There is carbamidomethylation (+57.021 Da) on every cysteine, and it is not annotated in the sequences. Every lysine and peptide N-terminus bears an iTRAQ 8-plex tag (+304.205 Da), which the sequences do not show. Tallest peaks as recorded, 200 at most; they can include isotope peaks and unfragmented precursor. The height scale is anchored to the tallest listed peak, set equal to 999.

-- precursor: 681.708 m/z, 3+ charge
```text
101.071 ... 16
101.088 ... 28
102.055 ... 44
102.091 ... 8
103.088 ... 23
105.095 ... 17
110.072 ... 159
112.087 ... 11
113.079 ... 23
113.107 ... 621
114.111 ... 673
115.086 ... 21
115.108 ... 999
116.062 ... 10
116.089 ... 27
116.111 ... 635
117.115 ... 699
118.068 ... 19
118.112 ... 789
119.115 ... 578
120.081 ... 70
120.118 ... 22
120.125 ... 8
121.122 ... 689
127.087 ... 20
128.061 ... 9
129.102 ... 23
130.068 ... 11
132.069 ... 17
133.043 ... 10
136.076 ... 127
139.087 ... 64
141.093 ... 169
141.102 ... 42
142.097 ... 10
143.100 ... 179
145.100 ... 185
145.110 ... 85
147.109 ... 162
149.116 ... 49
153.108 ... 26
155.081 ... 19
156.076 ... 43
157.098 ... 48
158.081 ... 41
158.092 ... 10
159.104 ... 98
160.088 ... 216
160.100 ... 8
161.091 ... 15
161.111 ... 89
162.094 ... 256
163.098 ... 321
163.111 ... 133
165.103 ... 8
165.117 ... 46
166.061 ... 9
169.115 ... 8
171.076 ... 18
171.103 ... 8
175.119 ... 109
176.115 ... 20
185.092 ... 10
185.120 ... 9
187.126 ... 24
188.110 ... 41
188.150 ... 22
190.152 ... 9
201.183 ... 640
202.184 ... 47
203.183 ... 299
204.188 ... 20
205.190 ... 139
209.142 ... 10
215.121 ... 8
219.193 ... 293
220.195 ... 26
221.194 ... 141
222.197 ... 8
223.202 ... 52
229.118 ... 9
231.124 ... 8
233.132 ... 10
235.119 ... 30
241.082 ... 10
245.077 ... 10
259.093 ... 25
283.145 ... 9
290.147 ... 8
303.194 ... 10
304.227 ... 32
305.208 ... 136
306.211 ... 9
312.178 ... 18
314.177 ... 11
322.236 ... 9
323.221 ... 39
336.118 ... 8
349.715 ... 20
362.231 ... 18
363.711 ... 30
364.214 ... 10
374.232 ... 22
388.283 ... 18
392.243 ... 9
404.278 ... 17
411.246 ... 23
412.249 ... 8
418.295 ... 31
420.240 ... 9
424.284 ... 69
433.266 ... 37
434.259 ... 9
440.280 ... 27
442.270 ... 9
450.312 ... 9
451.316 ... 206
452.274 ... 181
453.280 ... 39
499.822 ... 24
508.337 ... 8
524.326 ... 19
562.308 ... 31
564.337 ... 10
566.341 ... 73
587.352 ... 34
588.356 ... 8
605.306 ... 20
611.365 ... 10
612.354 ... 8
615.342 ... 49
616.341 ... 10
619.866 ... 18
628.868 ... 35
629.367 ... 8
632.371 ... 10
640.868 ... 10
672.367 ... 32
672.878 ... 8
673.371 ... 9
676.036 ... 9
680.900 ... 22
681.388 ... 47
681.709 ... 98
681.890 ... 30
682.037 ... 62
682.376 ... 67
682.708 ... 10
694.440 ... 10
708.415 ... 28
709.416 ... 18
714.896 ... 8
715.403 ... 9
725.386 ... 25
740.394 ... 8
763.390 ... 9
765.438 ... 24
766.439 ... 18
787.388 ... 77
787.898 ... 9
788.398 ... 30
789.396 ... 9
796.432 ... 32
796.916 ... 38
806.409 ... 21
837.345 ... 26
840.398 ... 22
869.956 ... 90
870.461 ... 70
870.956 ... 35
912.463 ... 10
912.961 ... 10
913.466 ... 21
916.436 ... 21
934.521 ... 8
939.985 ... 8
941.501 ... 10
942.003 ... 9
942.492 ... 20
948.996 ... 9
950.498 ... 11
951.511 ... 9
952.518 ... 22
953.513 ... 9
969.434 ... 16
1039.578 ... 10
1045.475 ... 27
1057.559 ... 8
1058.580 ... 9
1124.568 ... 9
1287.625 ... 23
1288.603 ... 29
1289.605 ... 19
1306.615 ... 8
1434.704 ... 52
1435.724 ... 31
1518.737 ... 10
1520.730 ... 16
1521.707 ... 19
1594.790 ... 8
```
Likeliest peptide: FYGDEEKDK
Estimated confidence: 0.99
Other possibilities: none in contention
PTMs: only the fixed ones
Chemical formula: C71[13C]21H143N20[15N]3O28
Peaks accounted for: imm(E) (102.06), reporter (113.11), reporter (114.11), reporter (115.11), reporter (116.11), reporter (117.12), reporter (118.11), reporter (119.12), reporter (120.12), reporter (121.12), imm(Y) (136.08), a1+ (424.28), y1+ (451.32), b1+ (452.27), b1+ isotope (453.28), y3++ (499.82), y4++ (564.34), y2+ (566.34), a2+ (587.35), a2+ isotope (588.36), b2+ (615.34), b2+ isotope (616.34), y5-H2O++ (619.87), y5++ (628.87), y5++ isotope (629.37), b3+ (672.37), b3+ isotope (673.37), p-NH3+++ (676.04), p+++ (681.71), p+++ isotope (682.04), p+++ 2nd isotope (682.38), p+++ 3rd isotope (682.71), y7++ (714.90), y7++ isotope (715.40), b4+ (787.39), b4+ isotope (788.40), b4+ 2nd isotope (789.40), y8++ (796.43), b8++ (796.92), b5+ (916.44), b6+ (1045.48)

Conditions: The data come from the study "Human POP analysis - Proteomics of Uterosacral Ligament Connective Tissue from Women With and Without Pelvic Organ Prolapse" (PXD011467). Sampled organism(s): Homo sapiens. Recorded for this sample: material: uterosacral ligament connective tissue. The proteins had been digested by trypsin. The instrument in this experiment was Q Exactive.